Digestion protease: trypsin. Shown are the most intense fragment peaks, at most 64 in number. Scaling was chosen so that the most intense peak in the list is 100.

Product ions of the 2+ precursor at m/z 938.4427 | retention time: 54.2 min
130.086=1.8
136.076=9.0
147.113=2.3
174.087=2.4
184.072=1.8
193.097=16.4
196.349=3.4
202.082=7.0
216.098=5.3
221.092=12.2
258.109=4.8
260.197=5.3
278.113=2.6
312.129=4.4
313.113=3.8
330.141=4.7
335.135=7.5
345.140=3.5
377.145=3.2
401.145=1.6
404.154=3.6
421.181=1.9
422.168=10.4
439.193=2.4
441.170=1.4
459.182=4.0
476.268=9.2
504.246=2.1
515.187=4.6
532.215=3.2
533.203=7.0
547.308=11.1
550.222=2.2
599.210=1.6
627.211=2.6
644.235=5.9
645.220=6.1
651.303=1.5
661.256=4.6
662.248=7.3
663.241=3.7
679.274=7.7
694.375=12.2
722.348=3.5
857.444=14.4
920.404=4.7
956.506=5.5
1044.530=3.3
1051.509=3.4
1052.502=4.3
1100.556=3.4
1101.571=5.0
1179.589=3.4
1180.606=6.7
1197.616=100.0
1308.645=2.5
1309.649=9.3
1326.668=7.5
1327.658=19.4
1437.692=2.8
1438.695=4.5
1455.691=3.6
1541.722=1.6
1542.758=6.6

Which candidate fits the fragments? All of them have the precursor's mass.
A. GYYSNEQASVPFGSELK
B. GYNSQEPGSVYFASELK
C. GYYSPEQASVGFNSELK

B
In terms of matched b and y ions, the counts are 4 for A, 16 for B and 6 for C.

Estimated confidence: 99%
Identified fragments:
147.113 → y(1)+
260.197 → y(2)+
476.268 → y(4)+
547.308 → y(5)+
694.375 → y(6)+
857.444 → y(7)+
956.506 → y(8)+
1100.556 → y(10)+
1197.616 → y(11)+
1326.668 → y(12)+
1541.722 → y(14)+
221.092 → b(2)+
335.135 → b(3)+
422.168 → b(4)+
550.222 → b(5)+
679.274 → b(6)+
130.086 → y(1)-NH3+
1179.589 → y(11)-H2O+
1180.606 → y(11)-NH3+
1308.645 → y(12)-H2O+
1309.649 → y(12)-NH3+
1437.692 → y(13)-NH3+
404.154 → b(4)-H2O+
532.215 → b(5)-H2O+
533.203 → b(5)-NH3+
661.256 → b(6)-H2O+
662.248 → b(6)-NH3+
193.097 → a(2)+
174.087 → int NS-CO
184.072 → int NS-H2O
202.082 → int NS
216.098 → int SQ
258.109 → int QE
278.113 → int YN
312.129 → int NSQ-H2O
330.141 → int NSQ
345.140 → int SQE
459.182 → int NSQE
504.246 → int PGSVY
136.076 → imm. Y
1438.695 → y(13)-NH3+ iso1